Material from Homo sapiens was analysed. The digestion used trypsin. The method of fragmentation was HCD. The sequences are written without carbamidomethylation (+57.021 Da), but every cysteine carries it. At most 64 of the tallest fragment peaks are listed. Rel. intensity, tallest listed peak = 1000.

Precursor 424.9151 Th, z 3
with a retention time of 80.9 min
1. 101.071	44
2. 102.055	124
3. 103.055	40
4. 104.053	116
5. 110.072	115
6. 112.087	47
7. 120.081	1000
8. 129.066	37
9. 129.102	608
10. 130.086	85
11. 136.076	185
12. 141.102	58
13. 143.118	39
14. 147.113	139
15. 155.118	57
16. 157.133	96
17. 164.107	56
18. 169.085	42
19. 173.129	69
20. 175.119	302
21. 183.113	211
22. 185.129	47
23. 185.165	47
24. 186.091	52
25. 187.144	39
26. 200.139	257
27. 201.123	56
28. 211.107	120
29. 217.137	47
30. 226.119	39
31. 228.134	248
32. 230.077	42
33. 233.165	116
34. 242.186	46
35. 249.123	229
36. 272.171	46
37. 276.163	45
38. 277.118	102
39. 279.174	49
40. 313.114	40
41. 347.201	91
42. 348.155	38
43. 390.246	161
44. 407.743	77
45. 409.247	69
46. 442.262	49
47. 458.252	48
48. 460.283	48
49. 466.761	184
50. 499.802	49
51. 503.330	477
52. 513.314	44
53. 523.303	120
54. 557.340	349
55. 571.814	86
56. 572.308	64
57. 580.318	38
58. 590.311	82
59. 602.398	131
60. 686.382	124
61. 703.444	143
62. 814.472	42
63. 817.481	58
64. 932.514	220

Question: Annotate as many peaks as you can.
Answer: imm R-NH3 at 112.087; y1 at 175.119; a2 at 200.139; b2-NH3 at 211.107; b2 at 228.134; y3 at 390.246; y7++ at 409.247; y8-NH3++ at 458.252; y8++ at 466.761; y4 at 503.330; y9++ at 523.303; y10-NH3++ at 571.814; y5 at 602.398; y6 at 703.444; y7 at 817.481; y8 at 932.514

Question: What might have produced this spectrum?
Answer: LNLN[Deamidated]NTVLSKR
Match confidence: 98%
Competing matches: none in contention
Probable co-eluting peptide: FEALKEPLATR, charge 3, m/z 425.58; its peaks: b2 at 277.118; y3 at 347.201; b3 at 348.155; y5 at 557.340; y6 at 686.382; y7 at 814.472